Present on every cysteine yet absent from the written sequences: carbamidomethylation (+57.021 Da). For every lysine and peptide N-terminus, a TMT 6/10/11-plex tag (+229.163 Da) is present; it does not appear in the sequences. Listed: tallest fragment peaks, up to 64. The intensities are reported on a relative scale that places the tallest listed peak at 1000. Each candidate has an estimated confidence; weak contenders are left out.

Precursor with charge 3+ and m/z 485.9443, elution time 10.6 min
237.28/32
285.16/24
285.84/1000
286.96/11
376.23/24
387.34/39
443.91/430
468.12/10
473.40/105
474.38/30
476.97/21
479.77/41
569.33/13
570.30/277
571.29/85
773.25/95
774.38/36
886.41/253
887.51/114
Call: NENDAIPPK, probability 0.99
Chemical formula: C58[13C]8H108N14[15N]2O20 | Precursor mass error: -1.7 ppm | Explained intensity: 93% | Bond coverage: 3 of 8 | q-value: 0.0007 | From protein: Afadin (AFDN, P55196) | Taxon: Homo sapiens | Order not shown by the fragments: N1-A5
Annotation:
237.28/32 "none"
285.16/24 "none"
285.84/1000 "y3²⁺"
286.96/11 "none"
376.23/24 "y1"
387.34/39 "b5²⁺"
443.91/430 "b6²⁺"
468.12/10 "none"
473.40/105 "y2 or b2"
474.38/30 "none"
476.97/21 "none"
479.77/41 "none"
569.33/13 "none"
570.30/277 "y3"
571.29/85 "y3+i"
773.25/95 "b5"
774.38/36 "b5+i"
886.41/253 "b6"
887.51/114 "b6+i"

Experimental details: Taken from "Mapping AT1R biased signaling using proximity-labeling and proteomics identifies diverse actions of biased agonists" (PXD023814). Sampled organism(s): Homo sapiens. Doxycycline-induced AT1R-APEX cells, biotin-phenol/H2O2 labeling, TCA precipitation, streptavidin enrichment, LysC/trypsin on-bead digestion, SL-TMT labeling and pooling, Sep-Pak C18; Orbitrap Fusion / Fusion Lumos LC-MS/MS. Sample conditions: material: cells (streptavidin-enriched proximity-labeled proteins); genotype: doxycycline-inducible AT1R-APEX overexpression; extract: biotin-streptavidin enrichment; method: TMT multiplexed labeling, Orbitrap. Digested with trypsin. The fragments were produced by CID. MS2 resolution: low (0.5 m/z tolerance).